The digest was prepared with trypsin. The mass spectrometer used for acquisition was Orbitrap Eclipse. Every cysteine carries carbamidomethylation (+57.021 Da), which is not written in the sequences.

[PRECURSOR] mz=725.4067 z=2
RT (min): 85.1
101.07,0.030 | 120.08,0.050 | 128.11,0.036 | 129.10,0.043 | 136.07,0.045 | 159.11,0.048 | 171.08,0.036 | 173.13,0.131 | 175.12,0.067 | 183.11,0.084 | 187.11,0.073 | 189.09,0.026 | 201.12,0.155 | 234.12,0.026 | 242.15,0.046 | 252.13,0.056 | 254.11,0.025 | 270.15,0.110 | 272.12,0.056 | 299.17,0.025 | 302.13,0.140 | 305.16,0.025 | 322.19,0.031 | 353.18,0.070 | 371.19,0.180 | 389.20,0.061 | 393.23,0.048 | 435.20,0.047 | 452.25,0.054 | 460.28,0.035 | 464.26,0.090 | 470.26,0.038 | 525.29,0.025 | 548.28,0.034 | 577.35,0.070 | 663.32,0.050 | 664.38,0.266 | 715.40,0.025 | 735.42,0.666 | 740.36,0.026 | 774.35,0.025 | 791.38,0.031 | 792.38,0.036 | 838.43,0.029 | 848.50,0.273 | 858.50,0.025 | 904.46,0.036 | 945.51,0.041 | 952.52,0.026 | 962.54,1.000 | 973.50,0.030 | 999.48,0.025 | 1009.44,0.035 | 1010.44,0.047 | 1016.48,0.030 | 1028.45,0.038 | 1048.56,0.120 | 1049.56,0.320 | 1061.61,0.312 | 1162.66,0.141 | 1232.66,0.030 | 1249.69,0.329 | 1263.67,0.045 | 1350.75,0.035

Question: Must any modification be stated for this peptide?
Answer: No, none to report.

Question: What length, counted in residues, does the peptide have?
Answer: It contains 14 residues.

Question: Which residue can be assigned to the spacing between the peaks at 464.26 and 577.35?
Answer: With a residue mass of 113.08, leucine or isoleucine (L/I) matches the gap of 113.09.

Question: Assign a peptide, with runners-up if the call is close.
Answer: VTSTVNLASLAAFR, 0.99

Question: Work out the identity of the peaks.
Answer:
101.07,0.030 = none | 120.08,0.050 = immonium F | 128.11,0.036 = none | 129.10,0.043 = none | 136.07,0.045 = none | 159.11,0.048 = none | 171.08,0.036 = int. TS-H2O | 173.13,0.131 = a2 | 175.12,0.067 = y1 | 183.11,0.084 = b2-H2O | 187.11,0.073 = none | 189.09,0.026 = int. TS | 201.12,0.155 = b2 | 234.12,0.026 = none | 242.15,0.046 = none | 252.13,0.056 = none | 254.11,0.025 = none | 270.15,0.110 = b3-H2O | 272.12,0.056 = none | 299.17,0.025 = int. NLA | 302.13,0.140 = none | 305.16,0.025 = y2-NH3 | 322.19,0.031 = y2 | 353.18,0.070 = none | 371.19,0.180 = b4-H2O | 389.20,0.061 = b4 | 393.23,0.048 = y3 | 435.20,0.047 = none | 452.25,0.054 = none | 460.28,0.035 = none | 464.26,0.090 = y4 | 470.26,0.038 = b5-H2O | 525.29,0.025 = none | 548.28,0.034 = none | 577.35,0.070 = y5 | 663.32,0.050 = none | 664.38,0.266 = y6 | 715.40,0.025 = b7 | 735.42,0.666 = y7 | 740.36,0.026 = none | 774.35,0.025 = none | 791.38,0.031 = none | 792.38,0.036 = none | 838.43,0.029 = none | 848.50,0.273 = y8 | 858.50,0.025 = none | 904.46,0.036 = none | 945.51,0.041 = y9-NH3 | 952.52,0.026 = none | 962.54,1.000 = y9 | 973.50,0.030 = none | 999.48,0.025 = none | 1009.44,0.035 = none | 1010.44,0.047 = none | 1016.48,0.030 = none | 1028.45,0.038 = none | 1048.56,0.120 = none | 1049.56,0.320 = none | 1061.61,0.312 = y10 | 1162.66,0.141 = y11 | 1232.66,0.030 = y12-NH3 | 1249.69,0.329 = y12 | 1263.67,0.045 = none | 1350.75,0.035 = none
Probable co-eluting peptide: DSHPQFLDSLQLQDLCQK [z=3] - y3 435.20, y4 548.28, y5 663.32, y7 904.46